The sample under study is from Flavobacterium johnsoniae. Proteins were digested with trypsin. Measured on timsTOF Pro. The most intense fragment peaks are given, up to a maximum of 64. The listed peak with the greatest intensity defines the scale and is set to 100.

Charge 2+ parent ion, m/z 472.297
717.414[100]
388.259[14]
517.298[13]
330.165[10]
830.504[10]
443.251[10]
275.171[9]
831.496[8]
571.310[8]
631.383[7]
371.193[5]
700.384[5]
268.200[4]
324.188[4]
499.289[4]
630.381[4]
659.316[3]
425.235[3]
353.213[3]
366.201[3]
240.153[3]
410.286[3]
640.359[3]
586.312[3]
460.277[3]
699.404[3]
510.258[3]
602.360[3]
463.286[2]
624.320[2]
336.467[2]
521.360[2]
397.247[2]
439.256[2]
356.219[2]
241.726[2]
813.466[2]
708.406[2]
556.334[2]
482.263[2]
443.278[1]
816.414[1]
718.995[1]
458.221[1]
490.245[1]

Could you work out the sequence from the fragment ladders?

Precursor (2+) at m/z 472.297: neutral mass 942.579 Da.

Here is the y series, read from the C-terminus and starting from water plus a proton (19.018):
y2 275.171: +256.153 = a mass that would fit K + Q
y3 388.259: +113.088 = L/I
y4 517.298: +129.039 = E
y5 630.381: +113.083 = L/I
y6 717.414: +87.033 = S
y7 830.504: +113.090 = L/I
From the end of the y ladder to the whole peptide (MH+): 113.08 = L/I

Together the steps give LLSLEL<256.153>, with each open stretch written as its mass. Read L as L or I.

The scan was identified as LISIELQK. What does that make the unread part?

- QK: calculated 256.154, observed 256.153
Total: 942.575 Da calculated, 942.579 Da from the precursor.

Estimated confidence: 99%
Interpreted peaks:
m/z 717.414: y6
m/z 388.259: y3
m/z 517.298: y4
m/z 330.165: internal SIE
m/z 830.504: y7
m/z 443.251: internal ISIE
m/z 275.171: y2
m/z 371.193: internal ELQ
m/z 700.384: y6-NH3
m/z 499.289: y4-H2O
m/z 630.381: y5
m/z 699.404: y6-H2O
m/z 463.286: precursor-H2O++
m/z 356.219: internal IEL
m/z 813.466: y7-NH3
m/z 556.334: b5